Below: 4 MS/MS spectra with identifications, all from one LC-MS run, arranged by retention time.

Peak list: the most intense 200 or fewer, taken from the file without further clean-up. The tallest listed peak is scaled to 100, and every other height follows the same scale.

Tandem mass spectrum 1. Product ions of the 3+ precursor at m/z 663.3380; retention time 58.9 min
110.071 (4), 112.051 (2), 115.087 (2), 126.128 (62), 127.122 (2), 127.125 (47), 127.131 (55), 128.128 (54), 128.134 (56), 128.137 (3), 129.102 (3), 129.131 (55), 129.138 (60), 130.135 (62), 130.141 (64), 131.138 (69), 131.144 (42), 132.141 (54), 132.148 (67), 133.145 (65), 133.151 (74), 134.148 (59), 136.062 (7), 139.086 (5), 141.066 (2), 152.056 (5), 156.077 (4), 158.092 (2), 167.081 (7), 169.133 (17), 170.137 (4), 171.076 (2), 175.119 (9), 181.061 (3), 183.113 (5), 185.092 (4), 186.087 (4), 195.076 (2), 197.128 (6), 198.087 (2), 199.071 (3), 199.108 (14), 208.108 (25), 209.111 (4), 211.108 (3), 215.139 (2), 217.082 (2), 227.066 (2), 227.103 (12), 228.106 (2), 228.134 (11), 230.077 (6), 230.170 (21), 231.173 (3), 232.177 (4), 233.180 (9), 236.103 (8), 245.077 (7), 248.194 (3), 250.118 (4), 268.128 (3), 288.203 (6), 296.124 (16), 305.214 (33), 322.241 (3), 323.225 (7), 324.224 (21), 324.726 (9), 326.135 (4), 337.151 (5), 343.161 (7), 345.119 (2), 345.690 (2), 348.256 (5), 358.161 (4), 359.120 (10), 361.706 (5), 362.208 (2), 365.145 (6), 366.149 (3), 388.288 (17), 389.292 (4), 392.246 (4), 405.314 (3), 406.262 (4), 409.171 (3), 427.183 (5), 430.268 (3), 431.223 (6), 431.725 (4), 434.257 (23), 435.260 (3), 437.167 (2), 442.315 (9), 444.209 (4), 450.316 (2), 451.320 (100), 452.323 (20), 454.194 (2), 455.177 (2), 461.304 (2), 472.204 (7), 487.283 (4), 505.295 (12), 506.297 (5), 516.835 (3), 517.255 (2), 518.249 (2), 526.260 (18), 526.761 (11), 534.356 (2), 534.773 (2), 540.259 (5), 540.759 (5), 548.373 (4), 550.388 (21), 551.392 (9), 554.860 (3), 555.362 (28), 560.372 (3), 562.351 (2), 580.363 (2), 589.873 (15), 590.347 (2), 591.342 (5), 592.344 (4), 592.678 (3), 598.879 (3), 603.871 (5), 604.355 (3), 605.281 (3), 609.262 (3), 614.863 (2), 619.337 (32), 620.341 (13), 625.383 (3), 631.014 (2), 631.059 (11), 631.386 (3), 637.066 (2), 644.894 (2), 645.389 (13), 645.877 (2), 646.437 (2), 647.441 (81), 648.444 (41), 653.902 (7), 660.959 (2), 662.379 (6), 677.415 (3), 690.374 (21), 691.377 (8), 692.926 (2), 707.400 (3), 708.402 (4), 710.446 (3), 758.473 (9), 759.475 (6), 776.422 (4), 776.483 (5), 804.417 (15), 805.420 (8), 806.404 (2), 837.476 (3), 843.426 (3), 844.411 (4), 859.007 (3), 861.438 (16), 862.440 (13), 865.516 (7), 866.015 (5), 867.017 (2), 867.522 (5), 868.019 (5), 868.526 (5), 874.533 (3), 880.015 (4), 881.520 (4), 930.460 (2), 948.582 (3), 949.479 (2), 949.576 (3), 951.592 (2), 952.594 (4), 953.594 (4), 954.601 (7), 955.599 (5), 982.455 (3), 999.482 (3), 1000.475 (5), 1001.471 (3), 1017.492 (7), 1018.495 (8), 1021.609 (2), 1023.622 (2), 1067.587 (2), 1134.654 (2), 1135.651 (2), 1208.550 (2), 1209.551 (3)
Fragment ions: 126.128: reporter, 127.122: reporter, 127.125: reporter, 127.131: reporter, 128.128: reporter, 128.134: reporter, 128.137: reporter, 129.131: reporter, 129.138: reporter, 130.135: reporter, 130.141: reporter, 131.138: reporter, 131.144: reporter, 132.141: reporter, 132.148: reporter, 133.145: reporter, 133.151: reporter, 134.148: reporter, 158.092: internal AN-CO, 169.133: internal PV-CO, 170.137: internal PV-CO isotope, 186.087: internal AN, 197.128: internal PV, 199.108: internal PE-CO, 227.103: internal PE, 228.106: internal PE isotope, 305.214: intact tag, 324.224: y3 2+, 324.726: y3 2+ isotope, 406.262: a1, 434.257: b1, 435.260: b1 isotope, 451.320: y1, 452.323: y1 isotope, 487.283: b2-H2O, 505.295: b2, 506.297: b2 isotope, 550.388: y2, 551.392: y2 isotope, 591.342: a3, 619.337: b3, 620.341: b3 isotope, 647.441: y3, 648.444: y3 isotope, 662.379: a4, 690.374: b4, 691.377: b4 isotope, 758.473: y4-H2O, 759.475: y4-H2O isotope, 776.422: a5, 776.483: y4, 804.417: b5, 805.420: b5 isotope, 843.426: b6-H2O, 844.411: b6-NH3, 861.438: b6, 862.440: b6 isotope, 930.460: b7-H2O, 1017.492: b8-H3PO4, 1018.495: b8-H3PO4 isotope
Peptide: [TMTpro]-EANANGSS[Phospho]PEPVK[TMTpro]
Reliability: high
Close rivals: [TMTpro]-EANANGS[Phospho]SPEPVK[TMTpro], very low
The fragments leave the site open.

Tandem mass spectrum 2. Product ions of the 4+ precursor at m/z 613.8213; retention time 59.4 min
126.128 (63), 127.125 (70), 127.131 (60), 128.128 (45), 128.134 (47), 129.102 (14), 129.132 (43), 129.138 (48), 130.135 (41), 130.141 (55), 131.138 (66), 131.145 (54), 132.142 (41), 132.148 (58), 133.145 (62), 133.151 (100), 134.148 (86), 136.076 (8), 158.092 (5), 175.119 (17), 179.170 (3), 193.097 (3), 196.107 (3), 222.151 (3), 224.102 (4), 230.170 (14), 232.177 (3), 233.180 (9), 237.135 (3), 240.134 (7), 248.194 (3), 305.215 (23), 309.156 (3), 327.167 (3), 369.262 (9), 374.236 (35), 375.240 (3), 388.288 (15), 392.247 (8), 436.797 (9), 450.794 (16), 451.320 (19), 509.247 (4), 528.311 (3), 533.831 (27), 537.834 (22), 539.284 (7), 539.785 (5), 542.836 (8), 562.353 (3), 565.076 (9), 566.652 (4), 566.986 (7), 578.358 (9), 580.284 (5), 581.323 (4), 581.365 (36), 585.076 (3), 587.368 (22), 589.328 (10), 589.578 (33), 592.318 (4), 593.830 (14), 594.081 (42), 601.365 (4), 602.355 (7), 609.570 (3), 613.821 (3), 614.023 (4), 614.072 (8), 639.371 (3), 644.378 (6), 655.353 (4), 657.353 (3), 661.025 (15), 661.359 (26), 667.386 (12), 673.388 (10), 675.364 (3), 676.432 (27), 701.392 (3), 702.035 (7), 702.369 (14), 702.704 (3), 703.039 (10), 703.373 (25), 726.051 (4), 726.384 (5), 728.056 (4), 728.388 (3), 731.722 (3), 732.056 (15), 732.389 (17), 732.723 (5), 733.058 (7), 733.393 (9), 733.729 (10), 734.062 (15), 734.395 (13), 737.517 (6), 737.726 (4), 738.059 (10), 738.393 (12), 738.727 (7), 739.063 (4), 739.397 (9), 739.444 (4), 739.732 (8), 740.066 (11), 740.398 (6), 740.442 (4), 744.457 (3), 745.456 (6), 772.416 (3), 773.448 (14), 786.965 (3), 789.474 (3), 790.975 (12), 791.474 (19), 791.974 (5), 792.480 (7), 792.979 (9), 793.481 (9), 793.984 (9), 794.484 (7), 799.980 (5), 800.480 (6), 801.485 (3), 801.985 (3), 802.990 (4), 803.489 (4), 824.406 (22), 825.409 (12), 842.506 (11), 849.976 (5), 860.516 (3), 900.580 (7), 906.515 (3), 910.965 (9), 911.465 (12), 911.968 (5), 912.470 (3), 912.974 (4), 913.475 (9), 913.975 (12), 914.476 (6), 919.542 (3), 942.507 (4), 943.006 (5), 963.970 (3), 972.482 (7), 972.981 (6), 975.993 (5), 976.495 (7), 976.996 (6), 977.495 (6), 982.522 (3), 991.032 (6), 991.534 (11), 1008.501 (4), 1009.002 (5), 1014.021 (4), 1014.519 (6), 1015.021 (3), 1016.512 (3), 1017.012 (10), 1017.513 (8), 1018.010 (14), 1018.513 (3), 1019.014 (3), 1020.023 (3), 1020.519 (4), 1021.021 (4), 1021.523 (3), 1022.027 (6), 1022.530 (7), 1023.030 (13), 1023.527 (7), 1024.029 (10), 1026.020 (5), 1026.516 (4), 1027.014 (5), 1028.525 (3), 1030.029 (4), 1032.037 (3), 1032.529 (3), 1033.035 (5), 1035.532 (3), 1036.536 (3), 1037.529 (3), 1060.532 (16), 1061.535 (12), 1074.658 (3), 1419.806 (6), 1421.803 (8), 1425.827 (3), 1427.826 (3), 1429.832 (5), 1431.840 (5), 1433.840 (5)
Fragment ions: 126.128: reporter, 127.125: reporter, 127.131: reporter, 128.128: reporter, 128.134: reporter, 129.132: reporter, 129.138: reporter, 130.135: reporter, 130.141: reporter, 131.138: reporter, 131.145: reporter, 132.142: reporter, 132.148: reporter, 133.145: reporter, 133.151: reporter, 134.148: reporter, 136.076: imm Y, 158.092: y1-NH3, 175.119: y1, 305.215: intact tag, 509.247: y5, 528.311: b3-H3PO4, 539.284: y10 2+, 539.785: y10 2+ isotope, 566.652: y13 3+, 566.986: y13 3+ isotope, 580.284: y6, 589.328: parent-H3PO4 4+, 609.570: parent-NH3 4+, 613.821: parent 4+, 614.072: parent 4+ isotope, 639.371: b7-H3PO4 2+, 657.353: b4-H3PO4, 661.025: y16 3+, 661.359: y16 3+ isotope, 824.406: y8, 825.409: y8 isotope, 942.507: y15 2+, 943.006: y15 2+ isotope, 982.522: y16-NH3 2+, 991.032: y16 2+, 991.534: y16 2+ isotope, 1060.532: y10-NH3, 1061.535: y10-NH3 isotope
Peptide: [TMTpro]-S[Phospho]PGETSK[TMTpro]PRPFAGGGYR
Reliability: high
Close rivals: -

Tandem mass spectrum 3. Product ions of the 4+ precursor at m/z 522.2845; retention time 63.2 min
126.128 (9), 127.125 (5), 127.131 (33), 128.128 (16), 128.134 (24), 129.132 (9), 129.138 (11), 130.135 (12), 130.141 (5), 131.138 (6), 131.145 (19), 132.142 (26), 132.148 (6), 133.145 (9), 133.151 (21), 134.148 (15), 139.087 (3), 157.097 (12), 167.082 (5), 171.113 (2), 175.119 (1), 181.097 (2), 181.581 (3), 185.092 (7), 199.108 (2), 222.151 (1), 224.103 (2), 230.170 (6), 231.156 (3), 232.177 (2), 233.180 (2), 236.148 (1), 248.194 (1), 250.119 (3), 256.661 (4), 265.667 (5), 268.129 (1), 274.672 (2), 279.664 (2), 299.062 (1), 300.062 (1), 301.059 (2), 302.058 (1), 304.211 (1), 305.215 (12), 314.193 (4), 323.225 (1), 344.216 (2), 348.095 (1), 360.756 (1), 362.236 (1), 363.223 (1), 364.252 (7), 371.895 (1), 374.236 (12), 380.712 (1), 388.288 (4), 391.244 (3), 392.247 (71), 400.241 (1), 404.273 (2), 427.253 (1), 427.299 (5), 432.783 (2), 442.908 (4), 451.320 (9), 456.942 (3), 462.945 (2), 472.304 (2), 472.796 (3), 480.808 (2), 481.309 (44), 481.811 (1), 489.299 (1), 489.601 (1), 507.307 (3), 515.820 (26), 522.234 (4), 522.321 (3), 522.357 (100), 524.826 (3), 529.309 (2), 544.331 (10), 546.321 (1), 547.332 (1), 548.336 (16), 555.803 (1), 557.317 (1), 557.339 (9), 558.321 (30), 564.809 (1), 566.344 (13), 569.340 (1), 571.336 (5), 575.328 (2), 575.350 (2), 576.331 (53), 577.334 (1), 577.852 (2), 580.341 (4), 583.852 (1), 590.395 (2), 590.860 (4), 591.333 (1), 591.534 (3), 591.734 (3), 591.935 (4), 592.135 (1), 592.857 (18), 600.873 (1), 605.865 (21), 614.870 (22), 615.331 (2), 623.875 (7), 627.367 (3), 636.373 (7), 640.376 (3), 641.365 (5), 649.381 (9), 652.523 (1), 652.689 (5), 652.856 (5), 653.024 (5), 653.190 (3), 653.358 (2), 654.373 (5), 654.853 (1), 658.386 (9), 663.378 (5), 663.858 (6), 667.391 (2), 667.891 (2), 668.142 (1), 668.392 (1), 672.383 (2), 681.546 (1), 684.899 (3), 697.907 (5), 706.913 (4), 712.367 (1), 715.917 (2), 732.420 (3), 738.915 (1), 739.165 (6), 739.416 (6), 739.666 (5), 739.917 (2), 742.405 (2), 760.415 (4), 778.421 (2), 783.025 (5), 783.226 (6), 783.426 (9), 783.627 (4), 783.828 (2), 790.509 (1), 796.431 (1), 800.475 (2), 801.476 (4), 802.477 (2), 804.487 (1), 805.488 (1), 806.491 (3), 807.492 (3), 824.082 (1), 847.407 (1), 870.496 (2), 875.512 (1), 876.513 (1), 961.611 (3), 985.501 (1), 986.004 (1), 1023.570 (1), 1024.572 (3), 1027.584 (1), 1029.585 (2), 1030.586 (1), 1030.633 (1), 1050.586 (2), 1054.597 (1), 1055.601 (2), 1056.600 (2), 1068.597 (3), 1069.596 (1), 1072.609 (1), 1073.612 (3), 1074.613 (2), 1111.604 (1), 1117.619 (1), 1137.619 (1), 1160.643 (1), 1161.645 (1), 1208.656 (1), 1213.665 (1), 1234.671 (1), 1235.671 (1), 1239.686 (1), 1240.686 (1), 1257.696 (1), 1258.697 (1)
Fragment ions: 126.128: reporter, 127.125: reporter, 127.131: reporter, 128.128: reporter, 128.134: reporter, 129.132: reporter, 129.138: reporter, 130.135: reporter, 130.141: reporter, 131.138: reporter, 131.145: reporter, 132.142: reporter, 132.148: reporter, 133.145: reporter, 133.151: reporter, 134.148: reporter, 157.097: internal PS-CO, 167.082: internal PS-H2O, 171.113: internal PT-CO, 181.097: internal PT-H2O, 185.092: internal PS, 199.108: internal PT, 304.211: y2 2+, 305.215: intact tag, 360.756: y3 2+, 364.252: a1, 392.247: b1, 404.273: y4 2+, 432.783: y5 2+, 442.908: y9 3+, 451.320: y1, 472.304: y6-H2O 2+, 472.796: y6-NH3 2+, 481.309: y6 2+, 481.811: y6 2+ isotope, 489.299: b2, 515.820: y7-H3PO4 2+, 548.336: a3, 555.803: y7-H2O 2+, 558.321: b3-H2O, 564.809: y7 2+, 566.344: y8-H3PO4 2+, 576.331: b3, 577.334: b3 isotope, 590.395: y2-NH3, 614.870: y9-H3PO4 2+, 615.331: y8 2+, 654.853: y9-H2O 2+, 658.386: y10-H3PO4 2+, 663.858: y9 2+, 706.913: y11-H3PO4 2+, 732.420: a5, 742.405: b5-H2O, 760.415: b5, 790.509: y4-NH3, 961.611: y6, 1030.633: y7-H3PO4
Peptide: [TMTpro]-SPSPSPTS[Phospho]PGSLRK[TMTpro]
Reliability: high
Close rivals: [TMTpro]-SPSPSPT[Phospho]SPGSLRK[TMTpro], very low
The fragments leave the site open.

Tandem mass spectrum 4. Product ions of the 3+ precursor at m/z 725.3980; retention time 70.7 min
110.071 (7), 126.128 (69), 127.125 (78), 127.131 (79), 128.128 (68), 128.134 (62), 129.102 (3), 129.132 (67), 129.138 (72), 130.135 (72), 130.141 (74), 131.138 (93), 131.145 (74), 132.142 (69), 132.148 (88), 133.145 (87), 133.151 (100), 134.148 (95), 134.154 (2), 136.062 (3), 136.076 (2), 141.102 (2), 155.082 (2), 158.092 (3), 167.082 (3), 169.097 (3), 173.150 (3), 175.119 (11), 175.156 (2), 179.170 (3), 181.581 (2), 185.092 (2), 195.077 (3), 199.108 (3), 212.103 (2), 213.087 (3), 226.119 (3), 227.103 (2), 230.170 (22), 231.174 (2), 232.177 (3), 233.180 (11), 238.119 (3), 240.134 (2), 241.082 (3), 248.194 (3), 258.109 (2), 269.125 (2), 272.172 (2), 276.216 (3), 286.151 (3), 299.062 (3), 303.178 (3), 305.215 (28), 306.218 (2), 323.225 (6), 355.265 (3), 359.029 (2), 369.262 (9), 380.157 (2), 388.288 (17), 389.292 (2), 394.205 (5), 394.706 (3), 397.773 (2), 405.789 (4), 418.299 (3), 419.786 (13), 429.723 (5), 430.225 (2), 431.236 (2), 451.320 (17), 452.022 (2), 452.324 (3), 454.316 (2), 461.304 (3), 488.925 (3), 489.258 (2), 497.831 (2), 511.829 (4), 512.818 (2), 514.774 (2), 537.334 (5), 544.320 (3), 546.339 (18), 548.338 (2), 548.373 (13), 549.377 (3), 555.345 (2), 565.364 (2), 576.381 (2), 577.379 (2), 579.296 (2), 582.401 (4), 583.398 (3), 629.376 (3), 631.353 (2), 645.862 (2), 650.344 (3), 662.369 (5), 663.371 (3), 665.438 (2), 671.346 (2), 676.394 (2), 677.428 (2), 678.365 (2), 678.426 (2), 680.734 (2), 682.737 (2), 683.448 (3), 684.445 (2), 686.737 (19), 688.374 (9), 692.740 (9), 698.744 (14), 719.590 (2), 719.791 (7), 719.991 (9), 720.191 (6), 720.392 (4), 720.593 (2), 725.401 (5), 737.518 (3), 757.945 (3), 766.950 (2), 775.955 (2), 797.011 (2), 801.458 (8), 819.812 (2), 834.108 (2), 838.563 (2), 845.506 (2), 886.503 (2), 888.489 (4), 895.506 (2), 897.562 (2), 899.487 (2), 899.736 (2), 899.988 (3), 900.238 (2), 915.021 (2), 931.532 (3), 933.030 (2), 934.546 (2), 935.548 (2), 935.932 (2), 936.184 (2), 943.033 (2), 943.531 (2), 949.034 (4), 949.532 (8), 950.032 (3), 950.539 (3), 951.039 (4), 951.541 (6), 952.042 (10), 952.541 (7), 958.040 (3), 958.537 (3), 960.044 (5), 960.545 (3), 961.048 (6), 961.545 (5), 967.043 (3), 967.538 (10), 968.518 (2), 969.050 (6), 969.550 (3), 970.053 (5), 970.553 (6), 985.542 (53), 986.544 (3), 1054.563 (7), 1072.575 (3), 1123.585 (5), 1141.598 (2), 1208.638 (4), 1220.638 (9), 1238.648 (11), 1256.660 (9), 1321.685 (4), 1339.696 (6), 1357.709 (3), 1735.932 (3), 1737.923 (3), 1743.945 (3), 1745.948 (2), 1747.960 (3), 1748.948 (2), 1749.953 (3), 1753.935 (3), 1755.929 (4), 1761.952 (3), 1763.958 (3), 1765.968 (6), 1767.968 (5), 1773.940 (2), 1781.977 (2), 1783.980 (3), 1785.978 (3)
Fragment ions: 126.128: reporter, 127.125: reporter, 127.131: reporter, 128.128: reporter, 128.134: reporter, 129.132: reporter, 129.138: reporter, 130.135: reporter, 130.141: reporter, 131.138: reporter, 131.145: reporter, 132.142: reporter, 132.148: reporter, 133.145: reporter, 133.151: reporter, 134.148: reporter, 134.154: reporter, 158.092: y1-NH3, 175.119: y1, 286.151: y2-NH3, 303.178: y2, 305.215: intact tag, 306.218: intact tag isotope, 369.262: b1 2+, 419.786: b2 2+, 431.236: y3, 511.829: b4 2+, 544.320: y4, 546.339: b5-H3PO4 2+, 631.353: y5, 671.346: y6-NH3, 678.365: b7-H2O 2+, 688.374: y6, 692.740: parent-H3PO4 3+, 725.401: parent 3+, 737.518: b1, 766.950: b10-H3PO4 2+, 801.458: y7, 838.563: b2, 888.489: y8, 967.538: y9-H2O, 968.518: y9-NH3, 985.542: y9, 986.544: y9 isotope, 1054.563: y10-H3PO4, 1141.598: y11-H3PO4, 1238.648: y12-H3PO4, 1339.696: y13-H3PO4, 1743.945: b11
Peptide: [TMTpro]-K[TMTpro]TPSS[Phospho]PSLGSLQQR
Reliability: high
Close rivals: -

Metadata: Biological source: Homo sapiens. Organoids were sonicated and digested with trypsin on S-Traps, then labelled in five TMTpro 16-plexes with a pooled reference channel. Peptides were split for high-pH reverse-phase fractionation (8 fractions) and Fe-NTA phosphopeptide enrichment (5 fractions), then analysed on an Orbitrap Fusion Lumos. Sample details: material: cortical organoids. Digestion of the proteins employed trypsin. Recorded with HCD fragmentation (instrument: Orbitrap Fusion Lumos).